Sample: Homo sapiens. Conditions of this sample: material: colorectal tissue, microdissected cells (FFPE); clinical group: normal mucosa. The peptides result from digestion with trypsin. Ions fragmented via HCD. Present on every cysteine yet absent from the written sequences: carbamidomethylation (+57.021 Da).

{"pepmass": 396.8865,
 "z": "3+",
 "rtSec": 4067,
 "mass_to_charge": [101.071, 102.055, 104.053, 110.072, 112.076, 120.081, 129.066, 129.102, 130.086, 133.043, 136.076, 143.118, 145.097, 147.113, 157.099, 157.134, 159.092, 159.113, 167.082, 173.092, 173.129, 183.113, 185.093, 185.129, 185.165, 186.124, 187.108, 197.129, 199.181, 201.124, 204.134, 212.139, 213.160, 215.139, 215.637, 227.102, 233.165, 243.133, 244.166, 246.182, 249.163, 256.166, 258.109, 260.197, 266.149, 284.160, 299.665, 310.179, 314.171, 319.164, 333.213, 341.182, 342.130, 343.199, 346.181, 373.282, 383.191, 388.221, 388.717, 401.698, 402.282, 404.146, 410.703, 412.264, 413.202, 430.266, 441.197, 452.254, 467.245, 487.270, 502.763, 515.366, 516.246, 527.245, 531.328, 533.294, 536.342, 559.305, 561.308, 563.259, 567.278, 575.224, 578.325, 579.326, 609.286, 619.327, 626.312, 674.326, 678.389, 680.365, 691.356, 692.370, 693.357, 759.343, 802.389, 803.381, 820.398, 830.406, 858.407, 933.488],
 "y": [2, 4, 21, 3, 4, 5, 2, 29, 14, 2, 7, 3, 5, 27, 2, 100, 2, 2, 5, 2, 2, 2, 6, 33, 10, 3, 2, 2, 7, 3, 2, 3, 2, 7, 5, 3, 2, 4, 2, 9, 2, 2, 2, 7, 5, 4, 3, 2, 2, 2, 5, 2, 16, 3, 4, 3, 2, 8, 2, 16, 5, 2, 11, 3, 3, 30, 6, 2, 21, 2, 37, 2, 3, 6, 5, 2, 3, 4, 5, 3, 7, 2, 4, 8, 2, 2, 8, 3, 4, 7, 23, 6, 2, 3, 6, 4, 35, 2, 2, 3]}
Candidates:
1) ALALECERVK - 99%
PTMs: only the fixed ones
Monoisotopic mass: 1187.6332 Da
Precursor error: +3.7 ppm
Cleavages seen: 9 of 9
Protein: Uveal autoantigen with coiled-coil domains and ankyrin repeats (UACA, Q9BZF9)
Position in protein: 476-485
Species: Homo sapiens
Measured neutral mass: 1187.638 Da
Residues whose order the peaks leave open: none
Assignments: imm(E) 102.06, y1-H2O 129.10, y1-NH3 130.09, imm(C(cam)) 133.04, y1 147.11, a2 157.13, b2 185.13, int LE-CO 215.14, int LE 243.13, y2 246.18, b3 256.17, int ALE 314.17, y5++ 346.18, y6-H2O++ 401.70, y3 402.28, y6++ 410.70, y7++ 467.25, y8++ 502.76, y4 531.33, y9++ 559.31, int ECER 575.22, y5-NH3 674.33, y5 691.36, y6-H2O 802.39, y6 820.40, y7 933.49